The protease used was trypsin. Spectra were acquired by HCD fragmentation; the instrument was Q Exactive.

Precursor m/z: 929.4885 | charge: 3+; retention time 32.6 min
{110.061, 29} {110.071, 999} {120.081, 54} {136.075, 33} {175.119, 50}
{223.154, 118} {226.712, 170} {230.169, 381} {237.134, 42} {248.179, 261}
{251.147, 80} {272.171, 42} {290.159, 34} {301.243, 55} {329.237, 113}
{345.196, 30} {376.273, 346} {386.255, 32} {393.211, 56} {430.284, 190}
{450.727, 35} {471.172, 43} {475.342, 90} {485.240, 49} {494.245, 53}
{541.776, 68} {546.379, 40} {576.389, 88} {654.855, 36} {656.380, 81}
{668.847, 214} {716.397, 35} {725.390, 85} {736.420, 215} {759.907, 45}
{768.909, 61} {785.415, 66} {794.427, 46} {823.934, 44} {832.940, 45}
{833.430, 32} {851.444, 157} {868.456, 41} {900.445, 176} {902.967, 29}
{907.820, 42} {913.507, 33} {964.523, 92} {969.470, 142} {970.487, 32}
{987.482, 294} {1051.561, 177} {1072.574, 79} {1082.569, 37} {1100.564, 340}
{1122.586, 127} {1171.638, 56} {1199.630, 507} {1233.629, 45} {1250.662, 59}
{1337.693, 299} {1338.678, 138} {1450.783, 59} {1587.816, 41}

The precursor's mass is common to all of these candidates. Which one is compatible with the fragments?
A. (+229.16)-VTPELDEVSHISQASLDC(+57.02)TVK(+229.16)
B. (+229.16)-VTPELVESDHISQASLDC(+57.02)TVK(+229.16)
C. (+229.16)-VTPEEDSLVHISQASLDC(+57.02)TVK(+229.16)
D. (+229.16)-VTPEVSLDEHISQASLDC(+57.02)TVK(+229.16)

C; (+229.16)-VTPEEDSLVHISQASLDC(+57.02)TVK(+229.16). Matching b and y ions: 22 for A, 22 for B, 26 for C and 22 for D.

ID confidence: 0.99
Fragment ions:
Imm-H: 110.071
b9: 1199.630
intact tag: 230.169
y1: 376.273
b8: 1100.564
y10: 1337.693
b7: 987.482
y4: 736.420
b10 2+: 668.847
b2: 430.284
y7: 1051.561
b6: 900.445
y5: 851.444
b7-H2O: 969.470
y10 iso1: 1338.678
y8: 1122.586
int. HI-CO: 223.154
b1: 329.237
y6: 964.523
y2: 475.342
y3: 576.389
b11 2+: 725.390
b4: 656.380
int. HI: 251.147
a8: 1072.574
b5: 785.415
b12 2+: 768.909
y9: 1250.662
y11: 1450.783
a9: 1171.638
a1: 301.243
y12 2+: 794.427
y9-NH3: 1233.629
b12-H2O 2+: 759.907
b13 2+: 832.940
b13-H2O 2+: 823.934
int. PEED: 471.172
int. VH: 237.134
b14 2+: 868.456
y12: 1587.816
b8-H2O: 1082.569
b7-H2O iso1: 970.487
y5-H2O: 833.430
b15-H2O 2+: 902.967